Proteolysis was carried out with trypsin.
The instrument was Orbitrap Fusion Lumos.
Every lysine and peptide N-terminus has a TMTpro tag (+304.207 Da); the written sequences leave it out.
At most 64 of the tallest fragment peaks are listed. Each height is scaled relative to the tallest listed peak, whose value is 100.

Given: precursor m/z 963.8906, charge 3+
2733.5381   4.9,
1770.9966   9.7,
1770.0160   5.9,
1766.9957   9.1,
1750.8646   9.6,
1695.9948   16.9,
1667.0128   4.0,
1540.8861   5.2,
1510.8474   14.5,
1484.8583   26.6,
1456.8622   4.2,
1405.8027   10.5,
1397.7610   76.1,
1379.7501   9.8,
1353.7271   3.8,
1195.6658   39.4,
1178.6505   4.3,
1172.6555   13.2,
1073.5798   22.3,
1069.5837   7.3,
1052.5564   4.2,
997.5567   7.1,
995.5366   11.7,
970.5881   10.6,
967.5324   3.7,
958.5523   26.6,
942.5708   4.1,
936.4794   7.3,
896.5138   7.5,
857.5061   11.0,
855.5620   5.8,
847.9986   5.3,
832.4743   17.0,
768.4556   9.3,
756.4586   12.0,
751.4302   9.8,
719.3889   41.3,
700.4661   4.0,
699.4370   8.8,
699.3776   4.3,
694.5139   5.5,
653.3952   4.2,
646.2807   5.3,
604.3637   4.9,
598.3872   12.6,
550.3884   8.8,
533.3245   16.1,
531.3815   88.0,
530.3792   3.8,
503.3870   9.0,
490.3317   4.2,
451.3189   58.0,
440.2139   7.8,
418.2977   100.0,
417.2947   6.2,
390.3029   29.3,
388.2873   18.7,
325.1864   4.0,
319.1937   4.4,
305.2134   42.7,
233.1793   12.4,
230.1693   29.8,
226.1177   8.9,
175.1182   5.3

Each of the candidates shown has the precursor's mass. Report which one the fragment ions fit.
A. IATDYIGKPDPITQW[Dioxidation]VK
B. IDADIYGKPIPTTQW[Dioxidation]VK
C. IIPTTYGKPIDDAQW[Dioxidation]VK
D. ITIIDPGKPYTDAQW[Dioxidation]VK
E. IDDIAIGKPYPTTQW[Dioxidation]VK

Choose B, IDADIYGKPIPTTQW[Dioxidation]VK. A count of matched b and y ions gives 7 for A, 16 for B, 7 for C, 6 for D and 10 for E.

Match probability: 90%
What each peak is: 305.2134 (cleaved tag), 390.3029 (a1), 418.2977 (b1), 451.3189 (y1), 490.3317 (internal-GK), 533.3245 (b2), 550.3884 (y2), 604.3637 (b3), 646.2807 (internal-PTTQW[Dioxidation]), 653.3952 (internal-YGK), 700.4661 (internal-GKPI), 719.3889 (b4), 751.4302 (y3-NH3), 768.4556 (y3), 832.4743 (b5), 847.9986 (b10^2), 896.5138 (y4), 995.5366 (b6), 997.5567 (y5), 1052.5564 (b7), 1195.6658 (y7), 1405.8027 (y9), 1456.8622 (a8), 1484.8583 (b8)